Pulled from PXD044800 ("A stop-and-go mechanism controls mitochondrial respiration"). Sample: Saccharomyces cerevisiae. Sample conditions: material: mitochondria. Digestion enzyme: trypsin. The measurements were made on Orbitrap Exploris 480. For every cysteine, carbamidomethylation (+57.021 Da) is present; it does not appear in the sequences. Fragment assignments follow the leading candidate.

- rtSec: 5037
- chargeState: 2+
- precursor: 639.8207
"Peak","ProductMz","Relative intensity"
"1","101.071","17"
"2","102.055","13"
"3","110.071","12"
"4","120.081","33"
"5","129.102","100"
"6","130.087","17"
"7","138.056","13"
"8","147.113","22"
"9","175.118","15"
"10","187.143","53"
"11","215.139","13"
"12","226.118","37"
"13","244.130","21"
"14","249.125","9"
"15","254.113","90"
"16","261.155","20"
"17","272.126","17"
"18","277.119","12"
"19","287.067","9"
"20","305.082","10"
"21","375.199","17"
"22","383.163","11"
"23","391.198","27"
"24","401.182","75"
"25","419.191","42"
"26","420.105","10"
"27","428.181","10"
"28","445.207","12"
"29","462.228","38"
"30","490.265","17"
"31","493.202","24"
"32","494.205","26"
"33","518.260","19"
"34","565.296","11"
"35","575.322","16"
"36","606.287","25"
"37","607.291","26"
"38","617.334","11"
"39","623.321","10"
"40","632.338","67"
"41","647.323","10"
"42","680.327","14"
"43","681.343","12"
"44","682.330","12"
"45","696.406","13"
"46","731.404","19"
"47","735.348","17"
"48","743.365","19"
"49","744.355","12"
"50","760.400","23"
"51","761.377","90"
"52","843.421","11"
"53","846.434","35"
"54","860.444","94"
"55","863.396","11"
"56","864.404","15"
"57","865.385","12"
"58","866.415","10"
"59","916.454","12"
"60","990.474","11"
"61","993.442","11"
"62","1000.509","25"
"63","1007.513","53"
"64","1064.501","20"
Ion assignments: imm E (102.055) | imm F (120.081) | y1-H2O (129.102) | y1-NH3 (130.087) | y1 (147.113) | a2 (244.130) | b2-H2O (254.113) | y2 (261.155) | b2 (272.126) | y3 (375.199) | a3 (391.198) | b3-H2O (401.182) | b3 (419.191) | y4-NH3 (445.207) | y4 (462.228) | a4 (490.265) | b4 (518.260) | y5 (575.322) | y6 (632.338) | y7-H2O (743.365) | y7-NH3 (744.355) | y7 (761.377) | y8-NH3 (843.421) | y8 (860.444) | y9-NH3 (990.474) | y9 (1007.513)
Rank 1: [Formyl]-DKFVEGLSNNK [85%]
Mods: formylation on the N-terminus
Chemical formula: C55H87N15O20
Theoretical neutral mass: 1277.6252 Da
Precursor mass error: +1.3 ppm
Intensity explained: 60%
Bond coverage: 9 of 10
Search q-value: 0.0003
Order taken from the database: D1-K2